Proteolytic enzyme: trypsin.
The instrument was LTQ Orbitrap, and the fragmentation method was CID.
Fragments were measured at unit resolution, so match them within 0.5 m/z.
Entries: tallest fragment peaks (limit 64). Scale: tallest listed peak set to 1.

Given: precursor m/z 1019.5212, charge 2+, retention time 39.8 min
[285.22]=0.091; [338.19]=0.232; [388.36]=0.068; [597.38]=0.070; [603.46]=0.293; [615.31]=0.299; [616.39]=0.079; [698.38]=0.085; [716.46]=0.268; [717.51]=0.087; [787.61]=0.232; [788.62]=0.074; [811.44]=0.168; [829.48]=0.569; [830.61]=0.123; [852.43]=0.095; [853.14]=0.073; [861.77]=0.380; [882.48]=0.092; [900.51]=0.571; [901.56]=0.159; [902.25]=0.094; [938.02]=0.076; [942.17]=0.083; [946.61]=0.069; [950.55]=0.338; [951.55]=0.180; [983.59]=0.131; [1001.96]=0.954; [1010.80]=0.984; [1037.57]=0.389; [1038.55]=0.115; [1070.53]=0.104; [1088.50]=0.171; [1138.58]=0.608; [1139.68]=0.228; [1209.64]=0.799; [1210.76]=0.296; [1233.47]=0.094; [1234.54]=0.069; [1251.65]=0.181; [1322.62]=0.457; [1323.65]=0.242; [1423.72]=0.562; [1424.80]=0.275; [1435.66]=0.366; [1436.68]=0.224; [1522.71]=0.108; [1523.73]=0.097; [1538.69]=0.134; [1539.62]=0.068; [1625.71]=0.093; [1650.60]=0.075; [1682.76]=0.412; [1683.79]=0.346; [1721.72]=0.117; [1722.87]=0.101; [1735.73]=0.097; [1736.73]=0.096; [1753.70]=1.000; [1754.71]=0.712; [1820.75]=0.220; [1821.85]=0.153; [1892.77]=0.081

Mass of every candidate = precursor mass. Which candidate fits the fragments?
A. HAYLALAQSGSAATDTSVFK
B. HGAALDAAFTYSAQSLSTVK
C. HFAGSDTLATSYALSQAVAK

The answer is C. b and y ions that find a matching peak: 2 for A, 3 for B and 28 for C.

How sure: 0.99
What each peak is:
y18: 1753.70
p-H2O++: 1010.80
y12: 1209.64
y18 isotope: 1754.71
y11: 1138.58
b9: 900.51
b8: 829.48
y14: 1423.72
y13 or b13: 1322.62
y17: 1682.76
y10: 1037.57
b17++: 861.77
b14: 1435.66
y17 isotope: 1683.79
y9: 950.55
b6: 615.31
y12 isotope: 1210.76
y6: 603.46
y14 isotope: 1424.80
y7 or b7: 716.46
y8: 787.61
b3-H2O: 338.19
y11 isotope: 1139.68
b14 isotope: 1436.68
b18: 1820.75
b12: 1251.65
y9 isotope: 951.55
b11: 1088.50
b8-H2O: 811.44
b9 isotope: 901.56
b18 isotope: 1821.85
y15: 1538.69
b10-H2O: 983.59
b8 isotope: 830.61
b17: 1721.72
y10 isotope: 1038.55
b15: 1522.71
b11-H2O: 1070.53
b17 isotope: 1722.87
b15 isotope: 1523.73
b12-H2O: 1233.47
y16: 1625.71
b9-H2O: 882.48
b2: 285.22
b7-H2O or y7-H2O: 698.38
y19-H2O++: 942.17
b6 isotope: 616.39
b16: 1650.60
y8 isotope: 788.62
b6-H2O: 597.38
b12-H2O isotope: 1234.54
b19++: 946.61
y4: 388.36
y15 isotope: 1539.62